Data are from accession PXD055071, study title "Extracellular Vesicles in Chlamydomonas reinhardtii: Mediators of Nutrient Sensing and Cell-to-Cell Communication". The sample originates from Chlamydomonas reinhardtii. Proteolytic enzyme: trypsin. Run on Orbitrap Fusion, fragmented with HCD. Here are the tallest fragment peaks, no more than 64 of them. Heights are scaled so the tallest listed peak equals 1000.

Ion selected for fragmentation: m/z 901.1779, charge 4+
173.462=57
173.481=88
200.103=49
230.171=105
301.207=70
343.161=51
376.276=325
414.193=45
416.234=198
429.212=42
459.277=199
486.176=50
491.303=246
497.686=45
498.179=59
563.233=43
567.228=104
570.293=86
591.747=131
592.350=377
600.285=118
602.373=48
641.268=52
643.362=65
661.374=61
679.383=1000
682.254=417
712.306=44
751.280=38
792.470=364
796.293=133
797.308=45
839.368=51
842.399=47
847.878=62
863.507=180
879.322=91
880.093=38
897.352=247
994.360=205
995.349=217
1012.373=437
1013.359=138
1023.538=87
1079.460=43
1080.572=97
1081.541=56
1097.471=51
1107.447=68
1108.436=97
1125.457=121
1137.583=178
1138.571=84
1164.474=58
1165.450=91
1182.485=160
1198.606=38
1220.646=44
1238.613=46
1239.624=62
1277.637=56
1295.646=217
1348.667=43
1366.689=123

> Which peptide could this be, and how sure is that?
{"(+229.16)-ADC(+47.98)DNTDIGVLDNAGTAQALAGTGGC(+57.02)ALSTDK(+229.16)": 0.90}

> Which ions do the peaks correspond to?
- y1, 376.276
- y2, 491.303
- y3, 592.350
- y4, 679.383
- y5, 792.470
- y6, 863.507
- y7, 1023.538
- y8, 1080.572
- y9, 1137.583
- y10, 1238.613
- y11, 1295.646
- y12, 1366.689
- b1, 301.207
- b2, 416.234
- b3, 567.228
- b4, 682.254
- b5, 796.293
- b6, 897.352
- b7, 1012.373
- b8, 1125.457
- b9, 1182.485
- y4-18, 661.374
- y11-18, 1277.637
- y12-18, 1348.667
- b6-18, 879.322
- b7-18, 994.360
- b7-17, 995.349
- b8-18, 1107.447
- b8-17, 1108.436
- b9-18, 1164.474
- b9-17, 1165.450
- internal-AQ, 200.103
- internal-LDN, 343.161
- intact tag, 230.171
- y10 isotope, 1239.624

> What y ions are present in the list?
y1, y2, y3, y4, y5, y6, y7, y8, y9, y10, y11 and y12.

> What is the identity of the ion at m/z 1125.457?
m/z 1125.457 is identified as b8, representing the first 8 residues (ADCDNTDI), charge 1+.

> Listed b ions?
b1, b2, b3, b4, b5, b6, b7, b8 and b9.